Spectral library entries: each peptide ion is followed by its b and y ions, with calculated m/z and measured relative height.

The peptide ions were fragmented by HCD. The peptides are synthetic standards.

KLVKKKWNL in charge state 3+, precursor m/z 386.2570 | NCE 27
514.834 100 = y8++
132.102 67 = y1
458.292 62 = y7++
513.335 27 = b8++
688.414 19 = y5
816.509 17 = y6
560.319 14 = y4
408.758 14 = y6++
597.445 13 = b5

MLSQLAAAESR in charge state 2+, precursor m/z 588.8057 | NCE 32
604.305 100 = y6
932.480 93 = y9
717.389 63 = y7
533.268 41 = y5
245.132 34 = b2
845.448 21 = y8
262.151 20 = y2
462.231 19 = y4
175.119 10 = y1
391.194 9 = y3
332.164 9 = b3
1045.564 8 = y10
460.222 7 = b4
915.460 6 = b9
573.307 4 = b5
644.344 1 = b6
523.285 1 = y10++
359.198 1 = y7++

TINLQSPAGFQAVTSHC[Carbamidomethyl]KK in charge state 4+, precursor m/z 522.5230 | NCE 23
715.864 100 = y13++
477.578 89 = y13+++
631.819 50 = y11++
759.380 41 = y14++
667.338 30 = y12++
329.182 23 = b3
506.589 23 = y14+++
215.139 21 = b2
570.325 15 = b5
624.984 15 = y17+++
603.308 14 = y10++
760.377 13 = y6
657.357 13 = b6
442.266 12 = b4
823.409 12 = y15++
529.774 10 = y9++
147.113 7 = y1
465.745 5 = y8++
659.329 5 = y5
402.541 4 = y10+++
549.275 4 = y15+++
647.660 3 = b18+++

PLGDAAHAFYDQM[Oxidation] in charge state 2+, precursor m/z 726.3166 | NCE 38
166.053 100 = y1
383.193 49 = b4
331.666 45 = b7++
211.144 41 = b2
662.326 41 = b7
367.185 40 = b8++
733.363 36 = b8
525.267 27 = b6
294.112 18 = y2
454.230 18 = b5
880.431 17 = b9
268.166 16 = b3
409.139 12 = y3
1158.521 11 = b11
440.719 11 = b9++
579.764 8 = b11++
1043.495 5 = b10
572.202 4 = y4
1241.489 3 = y11
927.367 2 = y7
1286.580 2 = b12
522.251 2 = b10++
719.271 1 = y5
1354.573 1 = y12

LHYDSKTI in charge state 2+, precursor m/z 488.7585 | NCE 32
251.150 100 = b2
432.217 50 = y7++
726.367 31 = y6
233.150 30 = y2
414.214 27 = b3
423.211 16 = b7++
744.367 13 = b6
132.102 13 = y1
448.277 12 = y4
529.241 12 = b4
863.426 9 = y7
616.273 8 = b5
563.304 6 = y5
845.415 4 = b7
361.245 4 = y3
372.687 3 = b6++
363.687 2 = y6++

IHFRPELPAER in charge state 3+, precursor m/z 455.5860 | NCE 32
557.804 100 = y9++
626.333 40 = y10++
472.251 22 = y4
811.431 15 = y7
251.150 14 = b2
175.119 14 = y1
585.336 13 = y5
236.629 8 = y4++
390.711 8 = b6++
484.270 7 = y8++
780.415 5 = b6
375.199 4 = y3
406.219 4 = y7++
893.499 1 = b7
447.253 1 = b7++
398.219 1 = b3
293.171 1 = y5++
277.664 1 = b4++
714.378 1 = y6
554.320 1 = b4
495.780 1 = b8++
326.190 1 = b5++

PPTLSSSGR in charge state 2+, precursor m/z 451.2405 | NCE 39
804.421 100 = y8
707.368 97 = y7
606.321 73 = y6
493.237 71 = y5
402.714 26 = y8++
175.119 22 = y1
406.204 18 = y4
195.113 9 = b2
319.172 6 = y3
296.160 5 = b3
232.140 3 = y2

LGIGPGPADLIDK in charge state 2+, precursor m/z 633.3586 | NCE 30
982.520 100 = y10
925.499 92 = y9
463.253 82 = y9++
491.764 73 = y10++
828.446 37 = y8
771.425 30 = y7
171.113 28 = b2
548.306 23 = y11++
341.218 23 = b4
262.140 20 = y2
284.197 19 = b3
147.113 18 = y1
488.308 13 = y4
414.727 10 = y8++
1152.626 7 = y12
386.216 6 = y7++
375.224 6 = y3

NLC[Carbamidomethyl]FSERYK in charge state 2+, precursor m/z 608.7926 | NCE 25
989.451 100 = y7
495.229 87 = y7++
829.420 64 = y6
551.771 44 = y8++
228.134 37 = b2
682.352 36 = y5
388.165 32 = b3
466.277 13 = y3
595.320 9 = y4
1070.472 9 = b8
907.409 7 = b7
147.113 7 = y1
310.176 6 = y2
454.208 3 = b7++
535.233 3 = b4
535.740 2 = b8++
622.265 1 = b5
751.308 1 = b6
1102.535 1 = y8

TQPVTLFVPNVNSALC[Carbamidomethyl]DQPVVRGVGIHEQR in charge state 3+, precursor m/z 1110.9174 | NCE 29
1223.124 100 = y22++
1346.193 27 = y24++
1272.659 22 = y23++
230.114 17 = b2
1453.259 16 = y26++
1551.319 16 = y28++
737.916 9 = y13++
1402.735 8 = y25++
1474.824 6 = y13
303.178 4 = y2
1068.042 3 = y19++
426.235 3 = b4
640.366 3 = b6
787.435 3 = b7
886.503 2 = b8
1174.598 2 = y21++
1502.793 2 = y27++
327.166 2 = b3
1011.021 2 = y18++
175.119 1 = y1
1117.577 1 = y20++
527.282 1 = b5
895.474 1 = y8
967.505 1 = y17++
875.444 1 = y15++
931.986 1 = y16++
526.291 1 = y9++
673.886 1 = y12++
569.279 1 = y4

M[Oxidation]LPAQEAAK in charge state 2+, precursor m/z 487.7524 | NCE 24
714.378 100 = y7
261.127 26 = b2
357.693 18 = y7++
617.325 2 = y6
546.288 1 = y5
827.462 1 = y8
289.187 1 = y3
418.230 1 = y4
147.113 1 = y1
218.150 1 = y2
414.235 1 = y8++
828.392 1 = b8
429.217 1 = b4
686.318 1 = b6
757.355 1 = b7
557.275 1 = b5

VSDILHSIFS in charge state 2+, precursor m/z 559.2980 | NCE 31
253.118 100 = y2
752.394 77 = b7
1018.520 58 = y9
865.478 57 = b8
187.108 52 = b2
106.050 49 = y1
931.488 37 = y8
590.293 34 = y5
665.362 33 = b6
302.135 27 = b3
703.377 18 = y6
1012.546 15 = b9
376.701 12 = b7++
816.461 7 = y7
415.219 6 = b4
528.303 6 = b5
333.184 4 = b6++